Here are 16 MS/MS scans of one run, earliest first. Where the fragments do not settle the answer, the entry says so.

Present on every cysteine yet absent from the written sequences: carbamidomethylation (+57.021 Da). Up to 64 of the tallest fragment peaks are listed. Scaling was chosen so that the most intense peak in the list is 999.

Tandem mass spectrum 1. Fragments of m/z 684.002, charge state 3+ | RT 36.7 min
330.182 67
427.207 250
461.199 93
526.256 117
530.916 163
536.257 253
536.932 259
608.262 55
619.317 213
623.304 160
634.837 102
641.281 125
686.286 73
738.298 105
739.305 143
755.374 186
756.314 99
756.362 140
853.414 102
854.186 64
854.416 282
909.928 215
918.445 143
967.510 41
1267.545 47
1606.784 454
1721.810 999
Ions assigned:
- 427.207: y8++
- 755.374: y14++
- 756.362: y7
- 853.414: y8
- 1606.784: y15
- 1721.810: y16
Putative peptide: NTIDPNEVNSLPHNEAGTK (0.90)
Backbone bonds with an ion: 5 of 18

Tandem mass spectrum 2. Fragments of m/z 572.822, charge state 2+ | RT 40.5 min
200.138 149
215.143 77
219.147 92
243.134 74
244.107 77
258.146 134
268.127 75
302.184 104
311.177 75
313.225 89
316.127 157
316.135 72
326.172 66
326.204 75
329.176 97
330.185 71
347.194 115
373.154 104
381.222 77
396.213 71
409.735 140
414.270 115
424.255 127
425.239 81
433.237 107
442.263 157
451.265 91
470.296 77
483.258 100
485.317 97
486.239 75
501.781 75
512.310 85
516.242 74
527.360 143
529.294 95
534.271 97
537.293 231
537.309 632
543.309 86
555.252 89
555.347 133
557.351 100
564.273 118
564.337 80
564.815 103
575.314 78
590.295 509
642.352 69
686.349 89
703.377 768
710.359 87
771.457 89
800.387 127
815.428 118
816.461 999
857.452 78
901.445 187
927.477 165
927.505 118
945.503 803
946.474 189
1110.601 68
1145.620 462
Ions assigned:
- 200.138: b2
- 243.134: int(EL)
- 244.107: int(GW)
- 258.146: int(KE)
- 311.177: b3-H2O
- 316.127: int(WE)
- 329.176: b3
- 347.194: y3
- 373.154: int(GWE)
- 414.270: a4
- 424.255: b4-H2O
- 425.239: b4-NH3
- 442.263: b4
- 516.242: y4-NH3
- 537.309: y9++
- 555.347: b5
- 590.295: y5
- 686.349: y6-NH3
- 703.377: y6
- 816.461: y7
- 927.505: b8
- 945.503: y8
Putative peptide: AKELLGWEAK (0.99)
Backbone bonds with an ion: 7 of 9

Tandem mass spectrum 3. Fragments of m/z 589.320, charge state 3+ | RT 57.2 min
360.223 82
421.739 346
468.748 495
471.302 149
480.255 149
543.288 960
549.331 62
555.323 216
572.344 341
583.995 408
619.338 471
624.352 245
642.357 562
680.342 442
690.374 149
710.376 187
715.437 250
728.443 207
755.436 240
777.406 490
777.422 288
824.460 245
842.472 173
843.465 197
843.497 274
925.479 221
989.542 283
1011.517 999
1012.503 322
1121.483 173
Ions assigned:
- 421.739: b8++
- 543.288: b5
- 619.338: y6
- 624.352: b6-H2O
- 642.357: b6
- 690.374: y7
- 755.436: b7
- 777.406: y8
- 824.460: b8-H2O
- 842.472: b8
- 989.542: b9
- 1011.517: y10
Putative peptide: RLSADVISFSAAQSSVK (0.90)
Backbone bonds with an ion: 7 of 16

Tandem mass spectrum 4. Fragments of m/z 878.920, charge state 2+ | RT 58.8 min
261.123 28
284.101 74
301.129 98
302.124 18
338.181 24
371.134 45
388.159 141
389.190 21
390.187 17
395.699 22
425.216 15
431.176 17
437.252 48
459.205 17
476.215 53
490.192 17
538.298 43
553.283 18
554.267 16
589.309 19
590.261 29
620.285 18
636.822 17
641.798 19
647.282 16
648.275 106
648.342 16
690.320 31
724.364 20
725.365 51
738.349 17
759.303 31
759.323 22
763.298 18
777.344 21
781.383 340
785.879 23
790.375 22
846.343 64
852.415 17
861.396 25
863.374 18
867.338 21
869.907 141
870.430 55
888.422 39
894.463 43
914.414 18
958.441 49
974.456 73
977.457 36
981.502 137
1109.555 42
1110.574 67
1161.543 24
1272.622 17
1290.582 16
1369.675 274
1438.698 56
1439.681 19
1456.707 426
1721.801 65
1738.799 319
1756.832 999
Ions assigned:
- 261.123: int(PY)
- 284.101: b2-NH3
- 301.129: b2
- 338.181: y2
- 371.134: b3-NH3
- 388.159: b3
- 437.252: y3
- 476.215: int(SPYQ)
- 538.298: y4
- 620.285: a5
- 636.822: y11++
- 648.275: b5
- 724.364: y6
- 759.303: b6-NH3
- 781.383: y7
- 785.879: y14++
- 846.343: b7-NH3
- 863.374: b7
- 869.907: p-H2O++
- 894.463: y8
- 958.441: b8-H2O
- 981.502: y9
- 1109.555: y10
- 1272.622: y11
- 1369.675: y12
- 1438.698: y13-H2O
- 1439.681: y13-NH3
- 1456.707: y13
- 1756.832: p
Putative peptide: WNSPYQSLGGETVYR (0.99)
Backbone bonds with an ion: 12 of 14

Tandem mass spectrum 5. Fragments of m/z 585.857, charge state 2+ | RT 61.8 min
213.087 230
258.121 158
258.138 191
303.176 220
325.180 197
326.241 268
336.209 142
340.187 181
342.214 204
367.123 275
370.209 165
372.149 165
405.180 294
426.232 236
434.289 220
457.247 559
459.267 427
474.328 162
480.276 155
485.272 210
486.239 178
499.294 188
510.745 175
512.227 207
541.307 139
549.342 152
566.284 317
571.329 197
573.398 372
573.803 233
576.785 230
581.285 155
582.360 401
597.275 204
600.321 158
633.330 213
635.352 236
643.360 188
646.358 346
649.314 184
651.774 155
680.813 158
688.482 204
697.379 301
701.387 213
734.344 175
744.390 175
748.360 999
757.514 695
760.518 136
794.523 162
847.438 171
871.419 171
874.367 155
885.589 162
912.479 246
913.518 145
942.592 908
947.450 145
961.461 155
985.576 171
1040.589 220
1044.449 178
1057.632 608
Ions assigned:
- 326.241: int(IVI)
- 370.209: int(GQAI)
- 372.149: int(DGQA)
- 434.289: y8-H2O++
- 474.328: y4
- 573.398: y5
- 581.285: b6-NH3
- 697.379: b7
- 757.514: y7
- 885.589: y8
- 942.592: y9
- 1040.589: y10-NH3
- 1057.632: y10
Putative peptide: IDGQAIVILTK (0.99)
Backbone bonds with an ion: 6 of 10

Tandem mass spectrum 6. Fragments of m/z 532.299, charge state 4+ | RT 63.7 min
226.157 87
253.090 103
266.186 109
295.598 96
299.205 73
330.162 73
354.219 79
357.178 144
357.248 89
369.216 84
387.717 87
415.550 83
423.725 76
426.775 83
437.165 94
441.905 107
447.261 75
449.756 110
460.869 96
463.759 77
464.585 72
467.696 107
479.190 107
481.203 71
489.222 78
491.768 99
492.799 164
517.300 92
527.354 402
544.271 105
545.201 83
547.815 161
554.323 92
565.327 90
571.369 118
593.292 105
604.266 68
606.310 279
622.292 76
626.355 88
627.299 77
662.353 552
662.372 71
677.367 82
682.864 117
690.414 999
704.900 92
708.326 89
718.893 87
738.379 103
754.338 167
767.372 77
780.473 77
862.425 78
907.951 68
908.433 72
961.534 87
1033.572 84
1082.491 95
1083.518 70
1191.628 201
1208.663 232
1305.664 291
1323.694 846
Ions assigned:
- 226.157: y2-H2O
- 357.178: int(LDQ)
- 357.248: y3
- 441.905: b12+++
- 447.261: int(IYGI)
- 527.354: y5
- 547.815: b10++
- 662.353: b12++
- 690.414: y6
- 718.893: b13++
- 1191.628: b11-NH3
- 1208.663: b11
- 1305.664: b12-H2O
- 1323.694: b12
Putative peptide: IKAEKPALDQNDIYGILPK (0.90)
Backbone bonds with an ion: 6 of 18

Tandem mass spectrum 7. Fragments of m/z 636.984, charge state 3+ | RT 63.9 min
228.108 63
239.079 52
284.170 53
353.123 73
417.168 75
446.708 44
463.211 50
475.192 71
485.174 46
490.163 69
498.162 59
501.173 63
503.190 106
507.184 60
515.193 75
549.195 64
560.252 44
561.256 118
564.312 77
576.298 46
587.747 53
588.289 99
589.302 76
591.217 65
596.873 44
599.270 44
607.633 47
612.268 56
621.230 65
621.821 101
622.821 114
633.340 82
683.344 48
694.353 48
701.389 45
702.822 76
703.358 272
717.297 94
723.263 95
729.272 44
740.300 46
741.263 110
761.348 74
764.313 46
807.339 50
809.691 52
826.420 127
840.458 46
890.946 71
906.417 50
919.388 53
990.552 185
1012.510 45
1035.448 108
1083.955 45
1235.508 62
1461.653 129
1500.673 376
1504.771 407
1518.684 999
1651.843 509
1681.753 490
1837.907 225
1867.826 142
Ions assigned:
- 564.312: y9++
- 621.821: y10++
- 633.340: y5
- 694.353: y11-H2O++
- 703.358: y11++
- 764.313: b7-H2O
- 826.420: y13++
- 890.946: y14++
- 919.388: b8
- 990.552: y8
- 1504.771: y12
- 1651.843: y13
- 1837.907: y15
Putative peptide: AGEFVYDHPFLWGSKR (0.99)
Backbone bonds with an ion: 9 of 15

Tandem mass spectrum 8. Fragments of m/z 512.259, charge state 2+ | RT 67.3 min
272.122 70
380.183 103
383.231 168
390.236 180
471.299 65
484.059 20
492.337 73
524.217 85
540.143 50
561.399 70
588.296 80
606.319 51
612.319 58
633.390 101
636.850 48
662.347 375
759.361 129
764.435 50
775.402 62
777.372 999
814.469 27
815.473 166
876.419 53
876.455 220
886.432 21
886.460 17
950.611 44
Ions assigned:
- 380.183: y6-H2O++
- 662.347: y5
- 759.361: y6-H2O
- 777.372: y6
- 876.455: y7
Putative peptide: FVDWLDTK (0.90)
Backbone bonds with an ion: 3 of 7

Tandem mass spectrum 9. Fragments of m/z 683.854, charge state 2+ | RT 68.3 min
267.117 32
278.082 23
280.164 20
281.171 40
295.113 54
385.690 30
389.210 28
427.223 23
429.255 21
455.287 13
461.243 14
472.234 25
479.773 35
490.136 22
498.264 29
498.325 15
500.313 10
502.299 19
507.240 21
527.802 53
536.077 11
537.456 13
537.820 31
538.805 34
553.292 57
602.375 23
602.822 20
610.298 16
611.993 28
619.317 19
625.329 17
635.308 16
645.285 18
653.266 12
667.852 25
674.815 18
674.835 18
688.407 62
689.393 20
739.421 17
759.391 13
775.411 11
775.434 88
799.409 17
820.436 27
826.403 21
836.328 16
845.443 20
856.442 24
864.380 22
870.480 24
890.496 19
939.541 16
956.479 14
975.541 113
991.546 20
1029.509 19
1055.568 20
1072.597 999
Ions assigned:
- 267.117: a2
- 295.113: b2
- 389.210: y3
- 479.773: y9-NH3++
- 502.299: y4
- 527.802: y10-H2O++
- 688.407: y6
- 775.434: y7
- 975.541: y9
- 1055.568: y10-NH3
- 1072.597: y10
Putative peptide: YMPSLSSVLQNK (0.99)
Backbone bonds with an ion: 6 of 11

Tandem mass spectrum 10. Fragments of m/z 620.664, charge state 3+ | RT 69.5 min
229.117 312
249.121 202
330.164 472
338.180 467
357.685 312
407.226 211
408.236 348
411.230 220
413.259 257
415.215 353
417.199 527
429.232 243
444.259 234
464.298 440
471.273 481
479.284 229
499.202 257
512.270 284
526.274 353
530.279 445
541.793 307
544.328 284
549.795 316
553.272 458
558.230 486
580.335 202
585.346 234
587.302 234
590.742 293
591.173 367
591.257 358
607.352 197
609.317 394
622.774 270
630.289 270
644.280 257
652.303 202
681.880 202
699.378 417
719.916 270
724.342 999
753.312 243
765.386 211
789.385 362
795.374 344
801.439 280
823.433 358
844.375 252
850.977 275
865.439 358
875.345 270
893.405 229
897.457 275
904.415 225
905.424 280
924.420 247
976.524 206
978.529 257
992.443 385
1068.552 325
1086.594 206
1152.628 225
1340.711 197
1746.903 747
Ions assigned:
- 330.164: b3
- 357.685: y6-H2O++
- 407.226: y3
- 417.199: int(TDLS)
- 429.232: int(DLSL)
- 512.270: b5-H2O
- 526.274: y4-H2O
- 530.279: b5
- 609.317: y11++
- 789.385: y7
- 823.433: y15++
- 865.439: y16-NH3++
- 904.415: y8
- 1746.903: y16
Putative peptide: ITDLSLILSDGSTHPYK (0.99)
Backbone bonds with an ion: 8 of 16

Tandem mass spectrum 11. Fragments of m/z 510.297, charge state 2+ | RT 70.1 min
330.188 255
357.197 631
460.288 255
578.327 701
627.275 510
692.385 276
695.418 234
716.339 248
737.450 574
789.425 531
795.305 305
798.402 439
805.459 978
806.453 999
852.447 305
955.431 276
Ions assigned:
- 578.327: y5
- 692.385: y6
- 805.459: y7
Putative peptide: TILNFLNGK (0.90)
Backbone bonds with an ion: 3 of 8

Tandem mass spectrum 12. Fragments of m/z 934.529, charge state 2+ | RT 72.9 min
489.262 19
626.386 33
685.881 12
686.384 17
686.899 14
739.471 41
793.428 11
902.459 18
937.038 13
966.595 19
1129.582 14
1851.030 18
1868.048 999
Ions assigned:
- 489.262: y5
- 626.386: b6
- 685.881: y14++
- 686.384: y14++ iso1
- 739.471: b7
- 902.459: y9
- 966.595: b10
- 1129.582: y12
- 1868.048: p
Putative peptide: IGLVDKIGGLNDAIAEAAK (0.90)
Backbone bonds with an ion: 5 of 18

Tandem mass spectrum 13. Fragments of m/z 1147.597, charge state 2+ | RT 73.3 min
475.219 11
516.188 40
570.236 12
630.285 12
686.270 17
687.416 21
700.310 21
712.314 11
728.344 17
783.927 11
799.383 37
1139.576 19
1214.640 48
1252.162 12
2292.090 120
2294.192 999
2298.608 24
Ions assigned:
- 516.188: b5
- 687.416: y6
- 728.344: b7
- 783.927: y15++
- 799.383: b8
- 1214.640: y11
- 2294.192: p
Putative peptide: DGEDVVIAPAIPDSDIPAKFPK (0.60)

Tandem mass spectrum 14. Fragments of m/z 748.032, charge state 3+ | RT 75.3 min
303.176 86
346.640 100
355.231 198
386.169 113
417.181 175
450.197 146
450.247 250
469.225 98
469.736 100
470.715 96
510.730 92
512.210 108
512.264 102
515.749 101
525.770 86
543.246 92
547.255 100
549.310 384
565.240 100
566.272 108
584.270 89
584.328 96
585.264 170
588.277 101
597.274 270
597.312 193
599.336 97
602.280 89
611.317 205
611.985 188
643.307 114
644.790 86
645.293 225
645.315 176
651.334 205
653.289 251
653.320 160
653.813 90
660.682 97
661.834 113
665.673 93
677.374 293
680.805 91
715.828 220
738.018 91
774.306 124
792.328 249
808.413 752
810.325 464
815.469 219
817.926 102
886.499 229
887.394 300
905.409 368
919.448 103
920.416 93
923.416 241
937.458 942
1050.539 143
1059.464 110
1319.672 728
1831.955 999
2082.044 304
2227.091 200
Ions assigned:
- 303.176: y2
- 450.197: b5
- 450.247: y3
- 469.225: y7++
- 525.770: y8++
- 549.310: y4
- 643.307: int(PTAIEM)
- 651.334: y11-H2O++
- 677.374: y5
- 792.328: b9-H2O
- 808.413: y6
- 810.325: b9
- 905.409: b10-H2O
- 919.448: y7-H2O
- 920.416: y7-NH3
- 923.416: b10
- 937.458: y7
- 1050.539: y8
- 1319.672: y11
Putative peptide: YASAGDGSTIPTAIEMQVFQR (0.99)
Backbone bonds with an ion: 10 of 20

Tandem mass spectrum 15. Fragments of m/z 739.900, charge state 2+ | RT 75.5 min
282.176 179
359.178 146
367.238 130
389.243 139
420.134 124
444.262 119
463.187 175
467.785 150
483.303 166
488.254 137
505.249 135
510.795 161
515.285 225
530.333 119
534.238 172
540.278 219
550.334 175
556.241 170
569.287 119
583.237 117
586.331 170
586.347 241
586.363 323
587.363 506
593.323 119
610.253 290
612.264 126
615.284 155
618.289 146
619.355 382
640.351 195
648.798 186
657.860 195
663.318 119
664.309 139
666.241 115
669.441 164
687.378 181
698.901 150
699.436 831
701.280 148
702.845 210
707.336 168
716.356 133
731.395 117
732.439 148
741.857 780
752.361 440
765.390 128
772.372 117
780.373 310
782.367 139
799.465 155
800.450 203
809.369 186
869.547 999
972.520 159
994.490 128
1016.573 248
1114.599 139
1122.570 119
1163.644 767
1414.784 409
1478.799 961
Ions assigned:
- 586.363: y6
- 610.253: b5
- 699.436: y7
- 716.356: b7-CH4SO
- 731.395: p-NH3++
- 752.361: a7
- 780.373: b7
- 869.547: y9
- 1016.573: y10
- 1163.644: y11
- 1478.799: p
Putative peptide: LSDFM(+15.99)GIIPAITGK (0.90)
Backbone bonds with an ion: 5 of 13

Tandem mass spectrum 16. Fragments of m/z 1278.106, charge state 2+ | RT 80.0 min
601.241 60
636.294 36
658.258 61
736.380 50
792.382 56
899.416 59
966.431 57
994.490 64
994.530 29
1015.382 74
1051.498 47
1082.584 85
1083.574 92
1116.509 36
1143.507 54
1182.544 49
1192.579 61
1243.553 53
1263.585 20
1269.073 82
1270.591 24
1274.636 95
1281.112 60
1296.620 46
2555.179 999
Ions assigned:
- 636.294: y5
- 658.258: b6
- 792.382: y7
- 899.416: b8
- 994.490: y9
- 1051.498: y10
- 1143.507: b10-H2O
- 1182.544: y11
- 1243.553: b11-NH3
- 1269.073: p-H2O++
- 2555.179: p
Putative peptide: NAVEEDQIDFVIMGTTGVSDWTK (0.90)
Backbone bonds with an ion: 7 of 22

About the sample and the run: The sample was sourced from Flavobacterium johnsoniae. Proteins were proteolysed with trypsin. Spectra were acquired on timsTOF Pro.